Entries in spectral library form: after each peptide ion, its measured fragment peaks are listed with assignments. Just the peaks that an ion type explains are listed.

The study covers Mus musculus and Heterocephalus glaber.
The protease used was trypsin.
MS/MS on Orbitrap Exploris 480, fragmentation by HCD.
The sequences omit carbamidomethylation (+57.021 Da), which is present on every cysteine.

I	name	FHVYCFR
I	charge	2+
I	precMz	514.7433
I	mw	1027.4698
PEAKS
744.351 = 1.000 = y5
727.324 = 0.019 = y5-NH3
645.282 = 0.665 = y4
628.255 = 0.034 = y4-NH3
482.221 = 0.058 = y3
465.191 = 0.058 = y3-NH3
441.209 = 0.317 = y6^2
423.170 = 0.034 = int(VYC)
384.206 = 0.106 = b3
324.100 = 0.025 = int(YC)
322.189 = 0.022 = y2
305.161 = 0.041 = y2-NH3
285.135 = 0.551 = b2
257.140 = 0.182 = a2
237.135 = 0.085 = int(HV)
209.140 = 0.127 = int(HV-CO)
175.119 = 0.103 = y1
158.093 = 0.023 = y1-NH3
136.076 = 0.045 = immonium Y
120.081 = 0.114 = immonium F
110.071 = 0.252 = immonium H
P(correct): 99%

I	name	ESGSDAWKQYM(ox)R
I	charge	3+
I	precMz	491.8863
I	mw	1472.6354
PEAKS
927.463 = 0.267 = y6
863.457 = 0.285 = y6-CH4SO
741.374 = 0.769 = y5
629.290 = 0.796 = y10^2
620.775 = 0.295 = y10-NH3^2
613.276 = 0.884 = y4
600.775 = 0.366 = y9^2
597.288 = 0.773 = y10-CH4SO^2
568.782 = 0.326 = y9-CH4SO^2
557.262 = 0.382 = y8^2
549.279 = 1.000 = y4-CH4SO
499.748 = 0.536 = y7^2
485.221 = 0.456 = y3
464.228 = 0.476 = y6^2
421.220 = 0.281 = y3-CH4SO
371.190 = 0.345 = y5^2
322.153 = 0.209 = y2
260.089 = 0.258 = int(GSD)
258.125 = 0.197 = int(AW)
242.078 = 0.235 = int(GSD-H2O)
199.072 = 0.666 = b2-H2O
175.119 = 0.445 = y1
159.091 = 0.676 = immonium W
145.062 = 0.261 = int(SG)
136.076 = 0.233 = immonium Y
117.066 = 0.319 = int(SG-CO)
P(correct): 99%

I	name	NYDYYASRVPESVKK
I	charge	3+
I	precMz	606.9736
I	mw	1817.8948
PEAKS
853.441 = 0.137 = y14^2+i
852.944 = 0.072 = y14^2
771.405 = 0.327 = y13^2
713.890 = 0.310 = y12^2
687.407 = 0.077 = y6
632.354 = 0.238 = y11^2
550.827 = 0.208 = y10^2
393.141 = 0.084 = b3
278.114 = 0.106 = b2
275.208 = 0.128 = y2
250.119 = 0.437 = a2
147.113 = 0.076 = y1
136.076 = 0.381 = immonium Y
129.102 = 1.000 = y1-H2O
P(correct): 99%